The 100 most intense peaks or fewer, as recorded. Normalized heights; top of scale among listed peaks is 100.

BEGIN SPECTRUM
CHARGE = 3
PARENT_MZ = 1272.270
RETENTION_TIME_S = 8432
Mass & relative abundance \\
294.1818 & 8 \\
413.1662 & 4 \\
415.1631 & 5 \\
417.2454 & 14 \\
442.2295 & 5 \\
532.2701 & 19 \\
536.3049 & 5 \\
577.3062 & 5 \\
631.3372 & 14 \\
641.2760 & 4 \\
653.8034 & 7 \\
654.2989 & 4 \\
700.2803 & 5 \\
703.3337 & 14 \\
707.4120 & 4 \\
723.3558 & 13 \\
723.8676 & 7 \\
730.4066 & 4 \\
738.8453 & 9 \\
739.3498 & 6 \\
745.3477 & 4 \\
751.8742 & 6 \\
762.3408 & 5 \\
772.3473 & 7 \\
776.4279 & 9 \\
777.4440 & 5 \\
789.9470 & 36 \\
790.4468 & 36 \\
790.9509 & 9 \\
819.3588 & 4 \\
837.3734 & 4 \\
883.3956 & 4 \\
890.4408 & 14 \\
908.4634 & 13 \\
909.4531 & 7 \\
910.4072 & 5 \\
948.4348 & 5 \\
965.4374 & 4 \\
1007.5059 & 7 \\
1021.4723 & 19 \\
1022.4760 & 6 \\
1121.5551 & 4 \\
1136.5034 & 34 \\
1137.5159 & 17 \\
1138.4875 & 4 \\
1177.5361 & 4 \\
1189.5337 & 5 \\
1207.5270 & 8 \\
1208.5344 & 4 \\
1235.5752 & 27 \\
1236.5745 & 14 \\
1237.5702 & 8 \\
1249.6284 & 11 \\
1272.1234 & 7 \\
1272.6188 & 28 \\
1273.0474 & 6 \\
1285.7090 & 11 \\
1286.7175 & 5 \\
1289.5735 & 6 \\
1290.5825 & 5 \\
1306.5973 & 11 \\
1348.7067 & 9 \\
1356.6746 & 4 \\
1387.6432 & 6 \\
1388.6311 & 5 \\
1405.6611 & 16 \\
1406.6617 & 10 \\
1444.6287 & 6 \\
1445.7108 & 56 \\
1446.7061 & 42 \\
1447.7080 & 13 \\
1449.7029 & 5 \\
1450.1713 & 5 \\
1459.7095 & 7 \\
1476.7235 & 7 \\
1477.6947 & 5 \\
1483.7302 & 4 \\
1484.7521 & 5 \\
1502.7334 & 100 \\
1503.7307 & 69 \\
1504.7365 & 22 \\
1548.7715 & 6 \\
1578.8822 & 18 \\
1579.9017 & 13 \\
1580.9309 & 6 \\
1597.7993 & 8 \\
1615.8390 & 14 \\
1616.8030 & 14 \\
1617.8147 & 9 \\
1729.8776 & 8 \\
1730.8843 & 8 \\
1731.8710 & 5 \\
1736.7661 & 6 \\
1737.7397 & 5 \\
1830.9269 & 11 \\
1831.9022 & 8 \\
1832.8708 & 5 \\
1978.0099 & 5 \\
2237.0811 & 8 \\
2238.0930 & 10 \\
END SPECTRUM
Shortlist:
* LNVDSNEQGSYVVAMETFTNLGPIVDMC(+57.02)VVDLER (prob. 99%)
Calculated mass: 3813.7900 Da | Backbone bonds with an ion: 21 of 33 | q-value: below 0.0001 | Species: Cricetulus griseus | Neutral mass: 3813.788 Da | Order not fixed by the main ion series: L1-D4, S5-E7, Q8-Y11, M15-E16, P23-I24, L32-R34
Marked peaks:
417.2454  y(3)
442.2295  b(4)
532.2701  y(4)
631.3372  y(5)
723.3558  y(12)++
730.4066  y(6)
751.8742  y(13)++
772.3473  b(7)
883.3956  b(8)-NH3
890.4408  y(7)
1021.4723  y(8)
1022.4760  y(8) isotope
1136.5034  y(9)
1137.5159  y(9) isotope
1189.5337  b(11)-H2O
1207.5270  b(11)
1208.5344  b(11) isotope
1235.5752  y(10)
1236.5745  y(10) isotope
1237.5702  y(10) 2nd isotope
1289.5735  b(12)-NH3
1290.5825  b(12)-NH3 isotope
1306.5973  b(12)
1387.6432  b(13)-H2O
1405.6611  b(13)
1406.6617  b(13) isotope
1445.7108  y(12)
1446.7061  y(12) isotope
1447.7080  y(12) 2nd isotope
1449.7029  y(26)-NH3++
1476.7235  b(14)
1484.7521  y(13)-H2O
1502.7334  y(13)
1503.7307  y(13) isotope
1504.7365  y(13) 2nd isotope
1597.7993  y(14)-H2O
1615.8390  y(14)
1729.8776  y(15)
1730.8843  y(15) isotope
1736.7661  b(16)
1830.9269  y(16)
1978.0099  y(17)
Apparently also in the isolation window: ATPPQIVNGDQYC(+57.02)GDYELFVEAVEQNTLQEFLK (3+), giving y(4) 536.3049, b(7) 707.4120, b(11) 1121.5551, y(11) 1348.7067

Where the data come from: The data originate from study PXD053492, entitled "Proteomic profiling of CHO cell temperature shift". Biological source: Cricetulus griseus. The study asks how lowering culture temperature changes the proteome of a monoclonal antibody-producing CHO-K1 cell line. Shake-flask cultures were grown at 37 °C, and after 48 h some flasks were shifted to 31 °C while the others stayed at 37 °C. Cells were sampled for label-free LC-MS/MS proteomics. Sample conditions: strain: CHO-K1 (monoclonal antibody producing); material: cells; medium: SFM-II; treatment: 37 °C (no shift). Proteins were digested with trypsin. Precursors were fragmented using HCD; instrument: Orbitrap Eclipse.